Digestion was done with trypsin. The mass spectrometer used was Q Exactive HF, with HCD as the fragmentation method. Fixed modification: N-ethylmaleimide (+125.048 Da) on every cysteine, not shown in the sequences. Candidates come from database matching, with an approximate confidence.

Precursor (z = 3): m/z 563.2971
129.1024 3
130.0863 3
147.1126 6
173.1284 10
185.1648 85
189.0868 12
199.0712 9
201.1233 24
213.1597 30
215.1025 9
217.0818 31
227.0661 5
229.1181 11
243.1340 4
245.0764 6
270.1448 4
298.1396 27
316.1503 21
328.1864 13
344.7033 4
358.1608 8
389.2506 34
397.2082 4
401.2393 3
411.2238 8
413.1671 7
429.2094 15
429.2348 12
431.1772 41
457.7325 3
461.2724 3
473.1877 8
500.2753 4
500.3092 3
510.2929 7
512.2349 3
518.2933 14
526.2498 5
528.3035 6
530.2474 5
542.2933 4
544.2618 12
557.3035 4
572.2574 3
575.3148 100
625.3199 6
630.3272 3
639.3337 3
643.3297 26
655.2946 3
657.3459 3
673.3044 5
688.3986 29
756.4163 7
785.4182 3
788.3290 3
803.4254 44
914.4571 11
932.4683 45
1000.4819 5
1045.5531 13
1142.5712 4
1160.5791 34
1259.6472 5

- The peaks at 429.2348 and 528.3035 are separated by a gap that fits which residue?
  Delta = 99.0687; match: valine (V) (residue mass 99.0684).

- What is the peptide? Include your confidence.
  IVDTVDIEDIGEK[GG]K (prob. 0.99)

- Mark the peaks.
  129.1024 (y1-H2O), 130.0863 (y1-NH3), 147.1126 (y1), 173.1284 (internal-TV-CO), 185.1648 (a2), 189.0868 (internal-DT-CO), 199.0712 (internal-DT-H2O), 201.1233 (internal-TV), 213.1597 (b2), 215.1025 (internal-VD), 217.0818 (internal-DT), 227.0661 (internal-ED-H2O), 229.1181 (internal-DI), 243.1340 (internal-IE), 245.0764 (internal-ED), 298.1396 (internal-VDT-H2O), 316.1503 (internal-VDT), 328.1864 (b3), 344.7033 (y5 2+), 358.1608 (internal-DIE), 389.2506 (y2), 401.2393 (a4), 411.2238 (b4-H2O), 429.2094 (internal-GEK[GG]), 429.2348 (b4), 431.1772 (internal-DTVD), 457.7325 (y7-H2O 2+), 473.1877 (internal-DIED), 500.3092 (a5), 510.2929 (b5-H2O), 518.2933 (y3), 528.3035 (b5), 542.2933 (internal-IGEK[GG]), 557.3035 (y4-H2O), 575.3148 (y4), 625.3199 (b6-H2O), 630.3272 (y10 2+), 643.3297 (b6), 688.3986 (y5), 756.4163 (b7), 785.4182 (y6-H2O), 803.4254 (y6), 914.4571 (y7-H2O), 932.4683 (y7), 1000.4819 (b9), 1045.5531 (y8), 1142.5712 (y9-H2O), 1160.5791 (y9), 1259.6472 (y10)